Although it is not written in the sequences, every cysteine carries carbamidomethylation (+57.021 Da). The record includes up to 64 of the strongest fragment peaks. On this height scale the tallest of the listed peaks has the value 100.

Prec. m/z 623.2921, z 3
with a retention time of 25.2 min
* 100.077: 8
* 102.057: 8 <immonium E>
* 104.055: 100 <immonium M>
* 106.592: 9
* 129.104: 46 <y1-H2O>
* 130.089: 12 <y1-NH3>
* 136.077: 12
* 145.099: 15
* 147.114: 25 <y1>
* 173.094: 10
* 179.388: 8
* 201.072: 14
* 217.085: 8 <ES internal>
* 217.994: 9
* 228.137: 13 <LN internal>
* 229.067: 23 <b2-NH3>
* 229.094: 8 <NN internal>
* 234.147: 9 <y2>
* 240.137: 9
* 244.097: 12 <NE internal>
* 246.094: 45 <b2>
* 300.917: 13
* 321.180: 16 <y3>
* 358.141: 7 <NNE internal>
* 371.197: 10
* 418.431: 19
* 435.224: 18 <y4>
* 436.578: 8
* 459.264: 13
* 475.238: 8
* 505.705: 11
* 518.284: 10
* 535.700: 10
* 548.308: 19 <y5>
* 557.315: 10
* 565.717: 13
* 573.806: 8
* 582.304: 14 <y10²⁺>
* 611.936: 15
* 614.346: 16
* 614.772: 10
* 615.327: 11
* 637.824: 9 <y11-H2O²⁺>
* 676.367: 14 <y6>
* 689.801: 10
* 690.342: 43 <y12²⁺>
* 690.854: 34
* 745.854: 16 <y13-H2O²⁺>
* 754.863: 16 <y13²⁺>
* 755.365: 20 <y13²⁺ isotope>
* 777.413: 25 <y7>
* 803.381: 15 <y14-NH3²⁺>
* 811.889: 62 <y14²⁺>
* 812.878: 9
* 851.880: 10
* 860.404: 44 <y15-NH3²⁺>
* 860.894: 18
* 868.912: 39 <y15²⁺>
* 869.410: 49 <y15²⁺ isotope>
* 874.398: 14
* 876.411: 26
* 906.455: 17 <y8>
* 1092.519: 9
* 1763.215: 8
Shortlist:
- MNNESEEKETQLNSSK (confidence 0.99)
Modified residues: none
Elemental formula: C73H122N22O33S
Calculated monoisotopic mass: 1866.8265 Da
Mass error: +14.9 ppm
Backbone bonds with an ion: 13 of 15
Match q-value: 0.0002
Taxon: Carnobacterium maltaromaticum
Measured neutral mass: 1866.854 Da

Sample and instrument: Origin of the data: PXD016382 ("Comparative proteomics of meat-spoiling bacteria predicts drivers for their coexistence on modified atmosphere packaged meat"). Protein digestion was performed with trypsin. The spectra come from Q Exactive HF-X, and fragmentation was by HCD.